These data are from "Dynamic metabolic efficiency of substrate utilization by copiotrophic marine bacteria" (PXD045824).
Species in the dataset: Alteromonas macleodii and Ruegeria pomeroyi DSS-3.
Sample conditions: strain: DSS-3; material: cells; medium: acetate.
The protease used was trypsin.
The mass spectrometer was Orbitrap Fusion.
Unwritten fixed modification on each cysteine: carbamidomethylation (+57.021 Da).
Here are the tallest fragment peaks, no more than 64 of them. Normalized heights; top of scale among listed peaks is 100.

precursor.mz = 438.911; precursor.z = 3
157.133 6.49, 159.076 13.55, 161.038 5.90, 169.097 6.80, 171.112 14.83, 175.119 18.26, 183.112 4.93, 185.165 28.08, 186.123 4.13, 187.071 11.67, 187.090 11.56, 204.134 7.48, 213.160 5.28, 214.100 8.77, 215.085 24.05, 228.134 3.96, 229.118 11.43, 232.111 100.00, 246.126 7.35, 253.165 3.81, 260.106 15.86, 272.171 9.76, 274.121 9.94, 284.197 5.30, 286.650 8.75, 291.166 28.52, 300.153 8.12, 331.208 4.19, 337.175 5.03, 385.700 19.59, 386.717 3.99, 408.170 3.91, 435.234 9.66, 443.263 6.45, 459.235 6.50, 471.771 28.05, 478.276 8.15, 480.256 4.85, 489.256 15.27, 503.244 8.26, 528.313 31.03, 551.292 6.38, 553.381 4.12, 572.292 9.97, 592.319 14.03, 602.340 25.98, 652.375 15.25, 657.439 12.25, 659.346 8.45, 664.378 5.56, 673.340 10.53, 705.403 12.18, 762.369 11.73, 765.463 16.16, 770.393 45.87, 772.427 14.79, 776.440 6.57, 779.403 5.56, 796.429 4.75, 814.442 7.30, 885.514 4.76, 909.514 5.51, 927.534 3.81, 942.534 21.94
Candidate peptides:
1. CVLGLIRPDSGK [near certain]
PTMs: only the fixed ones
Formula: C56H99N17O17S
Calculated monoisotopic mass: 1313.7126 Da
Matched intensity: 36%
Backbone bonds with an ion: 8 of 11
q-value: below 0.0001
Taxon: Ruegeria pomeroyi
Observed mass: 1313.711 Da
Residues whose order the peaks leave open: C1-V2, P8-D9, G11-K12
Fragment assignments:
186.123: y2-H2O
204.134: y2
232.111: a2
260.106: b2
284.197: int LGL
291.166: y3
386.717: y7++
443.263: y8++
471.771: y9++
503.244: y5
528.313: y10++
659.346: y6
772.427: y7
885.514: y8
942.534: y9
Likely interfering peptide: VLDAFPTHYPR, charge 3, m/z 439.23; its peaks: y1 175.119, b2 213.160, y2 272.171, y3 435.234, y4 572.292, y5 673.340, y6 770.393